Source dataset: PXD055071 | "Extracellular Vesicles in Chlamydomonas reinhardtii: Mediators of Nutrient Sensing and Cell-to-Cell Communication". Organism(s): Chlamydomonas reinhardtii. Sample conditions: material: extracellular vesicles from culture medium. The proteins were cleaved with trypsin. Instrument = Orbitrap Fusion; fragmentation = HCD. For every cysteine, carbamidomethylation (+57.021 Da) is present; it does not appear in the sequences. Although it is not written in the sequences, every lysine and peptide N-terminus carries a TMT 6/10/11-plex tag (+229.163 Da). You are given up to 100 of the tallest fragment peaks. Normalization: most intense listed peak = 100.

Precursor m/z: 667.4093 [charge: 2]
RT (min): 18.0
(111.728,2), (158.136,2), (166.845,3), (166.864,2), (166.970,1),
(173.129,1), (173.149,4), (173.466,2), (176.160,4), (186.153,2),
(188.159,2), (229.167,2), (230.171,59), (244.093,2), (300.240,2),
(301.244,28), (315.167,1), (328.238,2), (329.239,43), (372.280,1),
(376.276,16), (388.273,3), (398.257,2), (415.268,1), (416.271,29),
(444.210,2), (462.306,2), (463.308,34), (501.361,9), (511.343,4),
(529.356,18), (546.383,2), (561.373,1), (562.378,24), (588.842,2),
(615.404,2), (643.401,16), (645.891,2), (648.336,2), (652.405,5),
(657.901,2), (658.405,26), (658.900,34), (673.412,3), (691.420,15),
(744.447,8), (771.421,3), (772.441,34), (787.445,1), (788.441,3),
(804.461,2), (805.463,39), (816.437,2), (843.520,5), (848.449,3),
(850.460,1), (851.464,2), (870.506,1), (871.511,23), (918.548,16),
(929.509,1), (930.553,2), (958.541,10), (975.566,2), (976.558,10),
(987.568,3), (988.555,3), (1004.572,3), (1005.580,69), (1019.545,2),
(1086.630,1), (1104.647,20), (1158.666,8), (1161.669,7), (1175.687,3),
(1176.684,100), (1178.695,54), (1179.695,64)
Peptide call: VSINEVSK, 99%
Elemental formula: C53[13C]8H106N12[15N]2O18
Error: +1.6 ppm
Explained intensity: 63%
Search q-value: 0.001
Protein: Uncharacterized protein (CHLRE_07g321400v5, A0A2K3DJ22)
Protein's organism: Chlamydomonas reinhardtii
Peak labels: intact tag = 230.17, NE internal = 244.09, a1 = 301.24, SIN internal = 315.17, b1 = 329.24, y1 = 376.28, a2 = 388.27, b2-H2O = 398.26, b2 = 416.27, SINE internal = 444.21, y2 = 463.31, a3 = 501.36, b3-H2O = 511.34, b3 = 529.36, y3 = 562.38, a4 = 615.40, b4 = 643.40, p-H2O 2+ = 658.41, p-NH3 2+ = 658.90, y4-H2O = 673.41, y4 = 691.42, a5 = 744.45, b5 = 772.44, y5-NH3 = 788.44, y5 = 805.46, a6 = 843.52, b6 = 871.51, y6 = 918.55, a7 = 930.55, b7 = 958.54, y7-H2O = 987.57, y7-NH3 = 988.56, y7 = 1005.58